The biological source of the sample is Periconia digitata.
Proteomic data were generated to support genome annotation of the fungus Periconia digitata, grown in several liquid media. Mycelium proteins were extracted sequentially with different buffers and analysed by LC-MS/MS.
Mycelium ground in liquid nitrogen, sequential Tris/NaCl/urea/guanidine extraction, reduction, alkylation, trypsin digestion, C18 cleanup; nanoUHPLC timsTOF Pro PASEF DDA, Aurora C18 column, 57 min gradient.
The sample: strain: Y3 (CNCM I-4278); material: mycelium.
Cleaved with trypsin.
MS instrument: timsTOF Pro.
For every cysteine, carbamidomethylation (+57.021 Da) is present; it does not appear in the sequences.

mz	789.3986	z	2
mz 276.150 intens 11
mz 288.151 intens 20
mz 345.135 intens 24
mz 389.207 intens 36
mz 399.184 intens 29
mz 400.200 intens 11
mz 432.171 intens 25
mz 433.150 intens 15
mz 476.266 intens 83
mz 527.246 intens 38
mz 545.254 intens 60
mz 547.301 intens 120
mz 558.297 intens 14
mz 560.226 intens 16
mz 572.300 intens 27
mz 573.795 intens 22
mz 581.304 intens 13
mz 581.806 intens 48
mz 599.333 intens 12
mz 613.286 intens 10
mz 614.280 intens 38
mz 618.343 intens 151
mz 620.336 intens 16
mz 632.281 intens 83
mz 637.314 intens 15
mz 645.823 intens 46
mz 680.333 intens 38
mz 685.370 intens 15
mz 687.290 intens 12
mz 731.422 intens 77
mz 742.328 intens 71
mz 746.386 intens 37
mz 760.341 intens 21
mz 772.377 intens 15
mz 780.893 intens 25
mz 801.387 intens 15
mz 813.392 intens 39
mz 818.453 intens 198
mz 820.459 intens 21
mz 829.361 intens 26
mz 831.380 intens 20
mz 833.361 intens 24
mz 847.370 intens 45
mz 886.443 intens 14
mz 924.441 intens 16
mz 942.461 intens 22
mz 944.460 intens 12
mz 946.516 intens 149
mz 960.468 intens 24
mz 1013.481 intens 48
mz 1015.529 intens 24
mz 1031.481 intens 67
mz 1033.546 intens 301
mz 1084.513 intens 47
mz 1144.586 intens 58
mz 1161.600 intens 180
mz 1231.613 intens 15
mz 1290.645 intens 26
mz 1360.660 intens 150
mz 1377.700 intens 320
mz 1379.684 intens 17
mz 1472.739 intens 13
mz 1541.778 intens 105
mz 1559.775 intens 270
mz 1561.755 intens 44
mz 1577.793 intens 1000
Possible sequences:
- SLSEQSQSLAASIEK: 99%
Modifications: none | Chemical formula: C65H112N18O27 | Precursor error: -7.5 ppm | Matched intensity: 81% | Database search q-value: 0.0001 | Protein match: PX domain-containing protein (PDIGIT_LOCUS7442, A0A9W4XMY0) | Neutral mass: 1576.783 Da | Peptide ends: one end was not made by the enzyme | Residues the ladder does not order: S1-L2, S12-I13, E14-K15
What each peak is:
- y2, 276.150
- y4, 476.266
- y5, 547.301
- y6, 618.343
- y7, 731.422
- y8, 818.453
- y9, 946.516
- y10, 1033.546
- y11, 1161.600
- y11++, 581.304
- y12, 1290.645
- y12++, 645.823
- y13, 1377.700
- b3, 288.151
- b5, 545.254
- b6, 632.281
- b7, 760.341
- b8, 847.370
- b9, 960.468
- b10, 1031.481
- y10-H2O, 1015.529
- y11-NH3, 1144.586
- y11-H2O++, 572.300
- y12-NH3++, 637.314
- y13-NH3, 1360.660
- y13-H2O++, 680.333
- y14-H2O, 1472.739
- b4-H2O, 399.184
- b5-H2O, 527.246
- b6-H2O, 614.280
- b7-H2O, 742.328
- b8-H2O, 829.361
- b9-H2O, 942.461
- b10-H2O, 1013.481
- b11-H2O, 1084.513
- prec-NH3++, 780.893
- prec, 1577.793
- internal SEQ, 345.135
- internal SEQS, 432.171